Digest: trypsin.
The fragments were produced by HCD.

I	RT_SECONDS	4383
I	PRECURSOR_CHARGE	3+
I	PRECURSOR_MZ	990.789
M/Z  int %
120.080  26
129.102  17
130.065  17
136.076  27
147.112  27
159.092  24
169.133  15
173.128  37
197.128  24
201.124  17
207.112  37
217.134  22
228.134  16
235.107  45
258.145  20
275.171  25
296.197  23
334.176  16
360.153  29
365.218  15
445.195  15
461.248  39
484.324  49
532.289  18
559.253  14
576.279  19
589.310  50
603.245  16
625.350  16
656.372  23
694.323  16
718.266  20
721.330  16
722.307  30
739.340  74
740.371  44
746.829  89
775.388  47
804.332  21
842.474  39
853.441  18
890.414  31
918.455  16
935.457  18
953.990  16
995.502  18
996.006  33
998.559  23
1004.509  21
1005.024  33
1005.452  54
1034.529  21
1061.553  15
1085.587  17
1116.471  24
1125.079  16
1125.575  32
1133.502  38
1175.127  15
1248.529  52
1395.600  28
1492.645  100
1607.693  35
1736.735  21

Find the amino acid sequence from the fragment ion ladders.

A precursor at m/z 990.789 with charge 3+ means a neutral mass of 2969.345 Da.

Start at 19.018 (water plus a proton) and follow the y series from the C-terminus:
y1 147.112: +128.094 = K
y2 275.171: +128.059 = Q
y3 461.248: +186.077 = W
y4 532.289: +71.041 = A
y5 589.310: +57.021 = G
y6 775.388: +186.078 = W
y7 890.414: +115.026 = D
y8 1005.452: +115.038 = D
y9 1133.502: +128.050 = Q
y10 1248.529: +115.027 = D
y11 1395.600: +147.071 = F
y12 1492.645: +97.045 = P
Between the last y ion and the whole peptide (MH+): 1477.71 = a gap, left open

The b-ion series, read from the N-terminus, with a start of 1.007 (one proton):
b2 235.107: +234.100 = possibly A + Y, or F + S, or H + P
b3 334.176: +99.069 = V
b5 576.279: +242.103 = possibly N + Q
b6 739.340: +163.061 = Y
b8 935.457: +196.117 = possibly P + V
b9 1034.529: +99.072 = V

Across the two ladders, b 1034.529 to the complement of y 1492.645: 444.19 = a gap, left open

Putting the steps together: <gap 234.100>V<gap 242.103>Y<gap 196.117>V<gap 444.19>PFDQDDWGAWQK. This is not a full sequence.

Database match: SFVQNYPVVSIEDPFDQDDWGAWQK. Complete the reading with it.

234.100 Da is SF, whose residues add up to 234.100.
242.103 Da is QN, whose residues add up to 242.102.
196.117 Da is PV, whose residues add up to 196.121.
444.19 Da is SIED, whose residues add up to 444.186.
Its calculated mass is 2969.351 Da, and the precursor gives 2969.345.

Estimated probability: 0.99
Fragment matches:
147.112	y1
275.171	y2
461.248	y3
532.289	y4
589.310	y5
775.388	y6
890.414	y7
1005.452	y8
1133.502	y9
1248.529	y10
1395.600	y11
1492.645	y12
746.829	y12²⁺
1607.693	y13
804.332	y13²⁺
1736.735	y14
235.107	b2
334.176	b3
576.279	b5
739.340	b6
935.457	b8
1034.529	b9
129.102	y1-H2O
258.145	y2-NH3
1116.471	y9-NH3
559.253	b5-NH3
721.330	b6-H2O
722.307	b6-NH3
207.112	a2
169.133	int PV-CO
173.128	int SI-CO
197.128	int PV
201.124	int SI
228.134	int VQ
296.197	int PVV
360.153	int DPF
445.195	int SIED
603.245	int PFDQD
718.266	int PFDQDD
120.080	immonium F
136.076	immonium Y
159.092	immonium W